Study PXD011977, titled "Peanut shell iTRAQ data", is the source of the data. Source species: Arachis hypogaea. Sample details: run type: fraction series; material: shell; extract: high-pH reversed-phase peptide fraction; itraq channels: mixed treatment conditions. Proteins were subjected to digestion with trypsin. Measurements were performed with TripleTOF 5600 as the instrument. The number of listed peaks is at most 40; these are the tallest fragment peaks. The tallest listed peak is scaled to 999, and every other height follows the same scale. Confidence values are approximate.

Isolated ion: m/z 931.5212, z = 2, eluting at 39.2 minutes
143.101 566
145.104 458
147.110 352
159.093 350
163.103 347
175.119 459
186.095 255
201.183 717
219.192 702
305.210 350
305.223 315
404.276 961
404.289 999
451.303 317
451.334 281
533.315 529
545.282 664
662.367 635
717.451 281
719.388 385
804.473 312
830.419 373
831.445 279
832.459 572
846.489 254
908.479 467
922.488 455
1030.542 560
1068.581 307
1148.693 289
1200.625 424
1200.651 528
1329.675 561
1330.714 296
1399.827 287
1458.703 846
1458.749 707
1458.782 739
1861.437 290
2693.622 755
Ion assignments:
175.119	y1 +R
545.282	y4 +QQN
830.419	y6 +WV
1030.542	y8 +VT
1200.651	y10 +GL
1329.675	y11 +E
1458.749	y12 +E
404.276	b1 +(itraq8)-V
533.315	b2 +E
662.367	b3 +E
719.388	b4 +G
832.459	b5 +L
804.473	a5
922.488	p-H2O 2+
159.093	W immonium
305.210	intact tag
Proposed sequence: (itraq8)-VEEGLVTWVQQNR
Match confidence: 99%
PTMs: an iTRAQ 8-plex tag on the N-terminus
Calculated monoisotopic mass: 1861.0001 Da
Error: +14.9 ppm
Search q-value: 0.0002
Residues whose order the peaks leave open: V6-T7, W8-V9, Q10-N12